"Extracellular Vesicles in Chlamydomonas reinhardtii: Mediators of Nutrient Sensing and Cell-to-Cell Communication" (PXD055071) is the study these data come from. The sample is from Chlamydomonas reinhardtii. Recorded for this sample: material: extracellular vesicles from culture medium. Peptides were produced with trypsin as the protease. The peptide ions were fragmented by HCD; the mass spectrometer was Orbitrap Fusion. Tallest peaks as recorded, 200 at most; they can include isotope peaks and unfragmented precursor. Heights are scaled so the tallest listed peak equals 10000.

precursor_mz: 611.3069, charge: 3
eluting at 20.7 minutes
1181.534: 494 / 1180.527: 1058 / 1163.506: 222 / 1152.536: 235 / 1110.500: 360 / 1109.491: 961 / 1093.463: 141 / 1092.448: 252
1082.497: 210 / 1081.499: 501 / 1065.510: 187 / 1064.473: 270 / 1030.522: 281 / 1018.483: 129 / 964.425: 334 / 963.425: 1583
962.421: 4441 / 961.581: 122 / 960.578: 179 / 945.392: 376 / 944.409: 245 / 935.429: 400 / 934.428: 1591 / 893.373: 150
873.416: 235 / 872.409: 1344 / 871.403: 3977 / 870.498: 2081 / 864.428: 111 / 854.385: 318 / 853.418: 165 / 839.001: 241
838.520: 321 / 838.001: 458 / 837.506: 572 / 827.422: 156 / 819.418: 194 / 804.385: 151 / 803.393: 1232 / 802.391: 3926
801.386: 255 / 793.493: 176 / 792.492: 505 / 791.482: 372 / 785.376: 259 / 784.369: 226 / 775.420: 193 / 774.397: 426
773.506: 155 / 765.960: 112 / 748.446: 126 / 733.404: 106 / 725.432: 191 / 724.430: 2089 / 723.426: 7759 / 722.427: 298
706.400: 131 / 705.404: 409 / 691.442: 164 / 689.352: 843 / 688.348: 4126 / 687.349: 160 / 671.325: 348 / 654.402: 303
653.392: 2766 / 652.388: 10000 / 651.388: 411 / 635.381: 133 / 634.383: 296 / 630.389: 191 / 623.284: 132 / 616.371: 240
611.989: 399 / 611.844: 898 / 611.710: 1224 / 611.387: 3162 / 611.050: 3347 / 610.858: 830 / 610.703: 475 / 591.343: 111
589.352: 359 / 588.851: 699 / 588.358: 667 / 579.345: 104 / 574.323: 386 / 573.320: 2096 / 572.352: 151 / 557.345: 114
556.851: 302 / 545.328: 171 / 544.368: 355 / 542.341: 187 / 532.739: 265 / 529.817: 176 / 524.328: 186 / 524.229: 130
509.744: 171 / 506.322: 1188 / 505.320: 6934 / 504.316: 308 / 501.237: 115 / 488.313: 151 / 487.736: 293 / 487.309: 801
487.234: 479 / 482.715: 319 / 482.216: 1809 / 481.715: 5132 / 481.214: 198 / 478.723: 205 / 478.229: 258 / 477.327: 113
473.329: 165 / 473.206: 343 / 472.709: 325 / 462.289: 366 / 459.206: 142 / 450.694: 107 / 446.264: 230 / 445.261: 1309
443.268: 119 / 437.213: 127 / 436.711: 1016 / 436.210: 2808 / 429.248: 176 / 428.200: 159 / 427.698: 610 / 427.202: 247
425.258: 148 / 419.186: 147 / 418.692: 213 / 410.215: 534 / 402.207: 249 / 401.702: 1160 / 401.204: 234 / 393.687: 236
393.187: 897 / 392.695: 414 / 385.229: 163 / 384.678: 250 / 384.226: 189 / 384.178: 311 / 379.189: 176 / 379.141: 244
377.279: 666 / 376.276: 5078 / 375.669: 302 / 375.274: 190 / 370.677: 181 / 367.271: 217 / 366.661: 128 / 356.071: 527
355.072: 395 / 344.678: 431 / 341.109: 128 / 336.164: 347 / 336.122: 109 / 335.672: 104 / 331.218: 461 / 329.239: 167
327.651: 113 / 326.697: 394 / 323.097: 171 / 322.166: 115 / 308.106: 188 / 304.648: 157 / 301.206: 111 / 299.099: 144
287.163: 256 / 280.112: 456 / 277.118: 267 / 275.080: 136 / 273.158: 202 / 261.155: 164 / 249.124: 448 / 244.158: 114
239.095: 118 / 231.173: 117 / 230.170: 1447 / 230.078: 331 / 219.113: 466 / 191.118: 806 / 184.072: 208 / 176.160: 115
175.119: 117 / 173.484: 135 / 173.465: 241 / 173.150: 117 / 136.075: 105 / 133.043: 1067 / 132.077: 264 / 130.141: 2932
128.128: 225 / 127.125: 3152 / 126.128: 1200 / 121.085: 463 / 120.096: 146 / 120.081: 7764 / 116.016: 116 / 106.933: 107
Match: (tmt)-TNQDNC(cam)FAFEK(tmt) (very high)
Theoretical neutral mass: 1830.8976 Da | Error: +0.7 ppm | Cleavages seen: 10 of 10 | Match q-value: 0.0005 | Protein: PPM-type phosphatase domain-containing protein (CHLRE_01g030200v5, A8HQG8) | Position in protein: 162-172 | Organism: Chlamydomonas reinhardtii | Neutral mass: 1830.899 Da
Fragment ions: imm F (120.081); imm F M+1 (121.085); reporter ion (126.128); reporter ion (127.125); reporter ion (128.128); reporter ion (130.141); imm C(cam) (133.043); internal FA-CO (191.118); internal FA (219.113); internal DN (230.078); tag ion (230.170); tag ion M+1 (231.173); y2-H2O++ (244.158); internal FE-CO (249.124); internal NC(cam) (275.080); internal FE (277.118); internal C(cam)F-CO (280.112); internal C(cam)F (308.106); y3++ (326.697); b1 (331.218); y1 (376.276); y1 M+1 (377.279); internal C(cam)FA (379.141); b2 (445.261); b2 M+1 (446.264); y2-H2O (487.309); y2-H2O M+1 (488.313); y10+++ (501.237); y2 (505.320); y2 M+1 (506.322); a3 (545.328); b3 (573.320); b3 M+1 (574.323); y3-H2O (634.383); y3-H2O M+1 (635.381); y3 (652.388); y3 M+1 (653.392); y3 M+2 (654.402); b4-NH3 (671.325); b4 (688.348); b4 M+1 (689.352); y4 (723.426); y4 M+1 (724.430); y4 M+2 (725.432); a5 (774.397); b5 (802.391); b5 M+1 (803.393); y5 (870.498); a6 (934.428); a6 M+1 (935.429); b6-H2O (944.409); b6-NH3 (945.392); b6 (962.421); b6 M+1 (963.425); b6 M+2 (964.425); y6 (1030.522); a7 (1081.499); a7 M+1 (1082.497); b7 (1109.491); b7 M+1 (1110.500); a8 (1152.536); b8-NH3 (1163.506); b8 (1180.527); b8 M+1 (1181.534)